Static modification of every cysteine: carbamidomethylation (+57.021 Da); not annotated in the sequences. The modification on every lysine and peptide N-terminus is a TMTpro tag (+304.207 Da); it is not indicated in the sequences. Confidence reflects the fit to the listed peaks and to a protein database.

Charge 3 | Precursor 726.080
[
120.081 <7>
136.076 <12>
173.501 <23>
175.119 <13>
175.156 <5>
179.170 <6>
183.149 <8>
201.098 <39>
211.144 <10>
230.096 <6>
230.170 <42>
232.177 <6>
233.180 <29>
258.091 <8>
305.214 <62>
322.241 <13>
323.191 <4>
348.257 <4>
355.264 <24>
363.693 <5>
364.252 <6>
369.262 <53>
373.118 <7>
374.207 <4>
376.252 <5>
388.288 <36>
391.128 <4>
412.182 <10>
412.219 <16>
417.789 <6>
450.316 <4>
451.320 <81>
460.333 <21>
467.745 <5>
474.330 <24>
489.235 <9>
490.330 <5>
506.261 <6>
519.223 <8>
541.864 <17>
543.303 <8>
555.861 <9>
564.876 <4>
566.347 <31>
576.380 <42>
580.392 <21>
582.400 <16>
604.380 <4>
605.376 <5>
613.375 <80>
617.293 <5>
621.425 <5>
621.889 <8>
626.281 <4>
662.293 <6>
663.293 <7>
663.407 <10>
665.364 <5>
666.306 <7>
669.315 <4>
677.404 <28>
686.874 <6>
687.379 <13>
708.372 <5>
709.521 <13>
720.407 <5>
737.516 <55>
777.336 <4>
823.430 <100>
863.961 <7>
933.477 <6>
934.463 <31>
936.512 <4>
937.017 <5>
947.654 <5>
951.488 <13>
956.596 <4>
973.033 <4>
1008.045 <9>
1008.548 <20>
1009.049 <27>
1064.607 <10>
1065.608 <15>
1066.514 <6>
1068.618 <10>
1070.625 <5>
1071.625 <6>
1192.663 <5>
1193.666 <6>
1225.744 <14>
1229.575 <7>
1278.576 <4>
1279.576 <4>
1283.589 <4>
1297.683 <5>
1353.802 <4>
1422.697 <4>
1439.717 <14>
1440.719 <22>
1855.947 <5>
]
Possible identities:
1) KPLYDQPCDK (0.99)
Modified residues: only the fixed ones
Chemical formula: C79[13C]21H161N17[15N]6O27S
Monoisotopic mass: 2175.2180 Da
Matched intensity: 53%
Protein: MAGUK p55 subfamily member 3 (Mpp3, O88954)
Taxon: Rattus norvegicus
Residues the ladder does not order: none
Assignments: imm. Y = 136.076 | internal PL-28 = 183.149 | internal PL = 211.144 | internal PC-28 = 230.096 | internal PC = 258.091 | whole tag = 305.214 | y3^2 = 363.693 | b1^2 = 369.262 | internal PCD = 373.118 | internal PLY = 374.207 | y4^2 = 412.219 | b2^2 = 417.789 | y1 = 451.320 | b3^2 = 474.330 | internal PLYD = 489.235 | b4^2 = 555.861 | y2 = 566.347 | b5^2 = 613.375 | internal PLYDQ = 617.293 | b6^2 = 677.404 | y3-18 = 708.372 | a1 = 709.521 | parent-17^3 = 720.407 | b1 = 737.516 | y4 = 823.430 | y5-18 = 933.477 | y5-17 = 934.463 | b3 = 947.654 | y5 = 951.488 | y6 = 1066.514 | b5 = 1225.744 | y7 = 1229.575 | b6 = 1353.802 | y9-17 = 1422.697 | y9 = 1439.717 | y9 iso1 = 1440.719

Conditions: Species sampled: Rattus norvegicus. The sample: material: whole brain. Proteins were digested with trypsin. Fragment spectra were generated by HCD and measured on Orbitrap Fusion.